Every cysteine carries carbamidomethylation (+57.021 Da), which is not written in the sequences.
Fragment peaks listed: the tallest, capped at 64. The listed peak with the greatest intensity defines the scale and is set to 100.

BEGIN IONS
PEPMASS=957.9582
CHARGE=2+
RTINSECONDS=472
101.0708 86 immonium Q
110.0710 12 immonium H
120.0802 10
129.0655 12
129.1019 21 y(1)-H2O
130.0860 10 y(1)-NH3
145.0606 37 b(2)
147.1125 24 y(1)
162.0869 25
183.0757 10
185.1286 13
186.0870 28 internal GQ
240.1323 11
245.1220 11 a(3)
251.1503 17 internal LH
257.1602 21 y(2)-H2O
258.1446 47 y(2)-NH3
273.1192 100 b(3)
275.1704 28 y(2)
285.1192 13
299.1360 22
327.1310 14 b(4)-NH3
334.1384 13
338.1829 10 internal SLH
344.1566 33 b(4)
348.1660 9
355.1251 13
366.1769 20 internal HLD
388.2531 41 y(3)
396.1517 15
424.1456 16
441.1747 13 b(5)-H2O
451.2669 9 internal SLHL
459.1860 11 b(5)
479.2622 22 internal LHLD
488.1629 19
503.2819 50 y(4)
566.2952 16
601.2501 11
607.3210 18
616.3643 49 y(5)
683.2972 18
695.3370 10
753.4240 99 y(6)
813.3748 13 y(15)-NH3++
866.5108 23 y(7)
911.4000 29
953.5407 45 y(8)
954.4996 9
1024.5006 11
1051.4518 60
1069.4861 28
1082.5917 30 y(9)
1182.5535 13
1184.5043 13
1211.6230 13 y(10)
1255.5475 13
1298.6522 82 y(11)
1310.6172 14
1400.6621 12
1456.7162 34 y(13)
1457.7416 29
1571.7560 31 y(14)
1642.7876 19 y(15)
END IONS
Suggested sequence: SGQADGTSEESLHLDIQK (prob. 0.99)
Modifications: none
Matched intensity: 69%
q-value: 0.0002
Measured neutral mass: 1913.902 Da
Order taken from the database: S1-G2, G6-T7

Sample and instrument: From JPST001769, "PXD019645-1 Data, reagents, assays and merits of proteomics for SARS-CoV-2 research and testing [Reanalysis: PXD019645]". Peptides were generated by digestion with trypsin. Spectra were acquired on Orbitrap Fusion Lumos.